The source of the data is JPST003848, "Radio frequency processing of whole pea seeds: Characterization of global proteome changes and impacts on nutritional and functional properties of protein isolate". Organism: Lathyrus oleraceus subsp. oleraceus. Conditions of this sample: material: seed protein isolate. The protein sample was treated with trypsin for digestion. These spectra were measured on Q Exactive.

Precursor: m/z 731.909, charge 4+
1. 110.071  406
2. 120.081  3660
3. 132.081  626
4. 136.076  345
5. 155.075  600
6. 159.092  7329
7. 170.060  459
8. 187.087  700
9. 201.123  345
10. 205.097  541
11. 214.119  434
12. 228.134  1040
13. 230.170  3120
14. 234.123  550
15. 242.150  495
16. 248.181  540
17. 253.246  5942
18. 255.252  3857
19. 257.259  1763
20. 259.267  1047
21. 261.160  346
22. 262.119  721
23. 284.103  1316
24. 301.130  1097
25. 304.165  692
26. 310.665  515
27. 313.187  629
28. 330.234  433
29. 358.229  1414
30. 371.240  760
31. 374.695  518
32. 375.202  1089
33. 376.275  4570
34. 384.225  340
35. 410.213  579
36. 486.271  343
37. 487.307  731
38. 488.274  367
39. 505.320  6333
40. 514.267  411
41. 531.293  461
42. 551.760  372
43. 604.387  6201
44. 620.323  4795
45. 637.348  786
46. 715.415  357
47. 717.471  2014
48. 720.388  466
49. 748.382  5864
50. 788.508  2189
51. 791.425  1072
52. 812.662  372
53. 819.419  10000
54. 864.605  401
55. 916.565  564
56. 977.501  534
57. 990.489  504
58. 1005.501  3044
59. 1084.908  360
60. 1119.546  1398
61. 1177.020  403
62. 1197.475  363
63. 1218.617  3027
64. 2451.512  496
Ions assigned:
mz,ion
376.275,y(1)
505.320,y(2)
604.387,y(3)
717.471,y(4)
788.508,y(5)
916.565,y(6)
358.229,b(1)
620.323,b(3)
748.382,b(4)
819.419,b(5)
1005.501,b(6)
1119.546,b(7)
1218.617,b(8)
487.307,y(2)-H2O
488.274,b(2)-NH3
330.234,a(1)
720.388,a(4)
791.425,a(5)
977.501,a(6)
205.097,int FG
214.119,int NV
228.134,int LN
234.123,int NF-CO
242.150,int LQ
261.160,int FL
262.119,int NF
301.130,int WN
304.165,int VFG
313.187,int LQA
375.202,int LNF
384.225,int GVLN
120.081,imm(F)
159.092,imm(W)
230.170,whole tag
Top hit: (+229.16)-QFDQAWNVFGVLNFLQALVEK(+229.16)
Confidence: 99%
Modifications: a TMT 6/10/11-plex tag on the N-terminus and a TMT 6/10/11-plex tag on K21 | Calculated monoisotopic mass: 2923.6002 Da | Share of listed intensity explained: 75% | Cleavages seen: 13 of 20 | Protein match: Eukaryotic translation initiation factor 3 subunit L (KIW84_050768, A0A9D5ACW5) | Position in protein: 163-183 | Taxon: Pisum sativum | Precursor neutral mass: 2923.607 Da